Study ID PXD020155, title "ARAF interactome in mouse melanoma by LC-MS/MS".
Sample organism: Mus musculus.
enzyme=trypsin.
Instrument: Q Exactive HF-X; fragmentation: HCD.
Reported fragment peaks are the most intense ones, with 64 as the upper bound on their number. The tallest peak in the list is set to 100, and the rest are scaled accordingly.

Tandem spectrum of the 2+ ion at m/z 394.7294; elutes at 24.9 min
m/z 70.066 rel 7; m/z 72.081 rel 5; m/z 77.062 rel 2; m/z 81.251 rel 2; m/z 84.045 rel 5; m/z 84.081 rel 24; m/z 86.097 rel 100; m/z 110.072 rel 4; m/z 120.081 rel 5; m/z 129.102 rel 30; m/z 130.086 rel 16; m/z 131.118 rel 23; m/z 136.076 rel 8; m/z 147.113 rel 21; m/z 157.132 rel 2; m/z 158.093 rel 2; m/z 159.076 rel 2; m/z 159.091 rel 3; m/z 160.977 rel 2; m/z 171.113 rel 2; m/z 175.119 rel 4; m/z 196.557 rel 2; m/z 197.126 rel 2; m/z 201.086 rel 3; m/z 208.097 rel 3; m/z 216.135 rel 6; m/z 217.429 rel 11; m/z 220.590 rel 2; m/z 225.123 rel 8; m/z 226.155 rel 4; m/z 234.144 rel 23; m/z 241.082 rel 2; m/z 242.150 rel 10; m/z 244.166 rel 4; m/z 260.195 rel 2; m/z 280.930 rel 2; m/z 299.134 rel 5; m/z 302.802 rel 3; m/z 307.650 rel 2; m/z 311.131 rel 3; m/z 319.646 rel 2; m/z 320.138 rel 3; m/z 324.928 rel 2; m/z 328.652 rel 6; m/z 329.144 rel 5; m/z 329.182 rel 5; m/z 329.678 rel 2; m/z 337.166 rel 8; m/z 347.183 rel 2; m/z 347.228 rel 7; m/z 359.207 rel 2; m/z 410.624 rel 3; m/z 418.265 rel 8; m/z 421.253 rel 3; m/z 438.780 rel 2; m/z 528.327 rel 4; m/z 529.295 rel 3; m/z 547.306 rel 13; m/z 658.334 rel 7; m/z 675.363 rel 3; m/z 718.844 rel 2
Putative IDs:
1. LQEALSK (prob. 0.99)
Calculated mass: 787.4440 Da | Precursor mass error: +0.4 ppm | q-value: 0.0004 | Measured neutral mass: 787.444 Da | Residues whose order the peaks leave open: none
Matched peaks:
m/z 147.113: y1+ +K
m/z 234.144: y2+ +S
m/z 347.228: y3+ +L
m/z 418.265: y4+ +A
m/z 547.306: y5+ +E
m/z 675.363: y6+ +Q
m/z 242.150: b2+ +LQ
m/z 129.102: y1-H2O+
m/z 130.086: y1-NH3+
m/z 216.135: y2-H2O+
m/z 529.295: y5-H2O+
m/z 658.334: y6-NH3+
m/z 329.182: y6-H2O++
m/z 225.123: b2-NH3+
m/z 201.086: int(EA)
m/z 329.144: int(QEA)
m/z 84.045: E-H2O immonium
m/z 84.081: K-NH3 immonium
m/z 86.097: L/I immonium